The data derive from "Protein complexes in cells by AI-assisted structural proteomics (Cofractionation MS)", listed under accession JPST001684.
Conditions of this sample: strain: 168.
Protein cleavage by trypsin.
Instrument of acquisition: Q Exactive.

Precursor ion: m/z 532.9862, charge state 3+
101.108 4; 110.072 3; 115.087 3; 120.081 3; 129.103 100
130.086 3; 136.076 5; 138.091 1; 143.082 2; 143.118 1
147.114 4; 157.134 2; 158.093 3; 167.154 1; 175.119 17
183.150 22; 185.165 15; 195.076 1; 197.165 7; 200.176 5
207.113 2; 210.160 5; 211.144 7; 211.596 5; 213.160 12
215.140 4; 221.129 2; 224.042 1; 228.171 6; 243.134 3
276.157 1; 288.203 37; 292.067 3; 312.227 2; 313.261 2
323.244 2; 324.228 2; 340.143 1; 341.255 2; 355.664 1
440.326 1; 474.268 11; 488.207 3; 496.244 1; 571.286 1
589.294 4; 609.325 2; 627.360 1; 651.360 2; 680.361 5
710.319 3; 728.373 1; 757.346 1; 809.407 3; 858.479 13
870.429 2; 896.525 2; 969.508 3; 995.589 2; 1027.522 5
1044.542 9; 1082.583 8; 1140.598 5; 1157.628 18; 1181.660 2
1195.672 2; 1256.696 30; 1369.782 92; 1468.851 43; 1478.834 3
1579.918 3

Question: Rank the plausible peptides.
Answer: KVIVLGEIRDGELR (confidence 0.99)

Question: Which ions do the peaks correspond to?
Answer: 101.108 -> a1, 158.093 -> y1-NH3, 175.119 -> y1, 185.165 -> internal VI-CO, 200.176 -> a2, 210.160 -> b2-H2O, 211.144 -> b2-NH3, 213.160 -> internal VI, 215.140 -> internal EI-CO, 228.171 -> b2, 243.134 -> internal EI, 288.203 -> y2, 312.227 -> internal VIV, 313.261 -> a3, 323.244 -> b3-H2O, 324.228 -> b3-NH3, 341.255 -> b3, 440.326 -> b4, 474.268 -> y4, 571.286 -> y5-H2O, 589.294 -> y5, 728.373 -> y6-NH3, 858.479 -> y7, 969.508 -> y8-H2O, 1027.522 -> y9-NH3, 1044.542 -> y9, 1140.598 -> y10-NH3, 1157.628 -> y10, 1256.696 -> y11, 1369.782 -> y12, 1468.851 -> y13